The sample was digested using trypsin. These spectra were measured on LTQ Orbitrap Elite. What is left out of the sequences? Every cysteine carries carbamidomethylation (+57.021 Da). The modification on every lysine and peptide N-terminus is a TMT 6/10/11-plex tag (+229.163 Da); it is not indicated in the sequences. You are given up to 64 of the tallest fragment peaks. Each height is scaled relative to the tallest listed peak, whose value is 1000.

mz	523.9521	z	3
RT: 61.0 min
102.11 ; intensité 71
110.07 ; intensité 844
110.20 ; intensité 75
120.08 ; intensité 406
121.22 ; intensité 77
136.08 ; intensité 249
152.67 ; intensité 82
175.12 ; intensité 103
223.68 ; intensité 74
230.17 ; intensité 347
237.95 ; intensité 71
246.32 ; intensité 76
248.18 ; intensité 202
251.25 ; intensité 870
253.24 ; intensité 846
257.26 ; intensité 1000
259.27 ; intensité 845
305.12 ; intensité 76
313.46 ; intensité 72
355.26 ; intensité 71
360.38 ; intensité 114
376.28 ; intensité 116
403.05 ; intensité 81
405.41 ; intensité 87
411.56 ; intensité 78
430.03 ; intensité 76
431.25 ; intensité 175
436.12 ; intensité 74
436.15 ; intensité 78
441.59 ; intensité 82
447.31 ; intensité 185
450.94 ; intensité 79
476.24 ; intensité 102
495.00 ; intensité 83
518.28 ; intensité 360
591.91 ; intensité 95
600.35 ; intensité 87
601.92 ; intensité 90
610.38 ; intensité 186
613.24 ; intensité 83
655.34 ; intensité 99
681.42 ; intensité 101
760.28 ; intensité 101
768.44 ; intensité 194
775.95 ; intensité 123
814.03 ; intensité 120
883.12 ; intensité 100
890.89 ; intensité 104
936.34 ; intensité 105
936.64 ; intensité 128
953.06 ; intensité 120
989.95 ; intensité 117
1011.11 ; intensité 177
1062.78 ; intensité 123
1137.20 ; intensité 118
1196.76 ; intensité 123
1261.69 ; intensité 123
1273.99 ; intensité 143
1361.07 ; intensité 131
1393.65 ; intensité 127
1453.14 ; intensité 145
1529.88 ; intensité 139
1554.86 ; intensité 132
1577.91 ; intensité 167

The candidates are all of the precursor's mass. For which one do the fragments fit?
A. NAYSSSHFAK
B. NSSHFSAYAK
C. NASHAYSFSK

Answer: B

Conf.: 99%
Fragment ions: imm(H) 110.07; imm(F) 120.08; b3 518.28; whole tag 230.17; imm(Y) 136.08; y5 768.44; y3 610.38; y2 447.31; b2 431.25; y1 376.28; y4 681.42; b4 655.34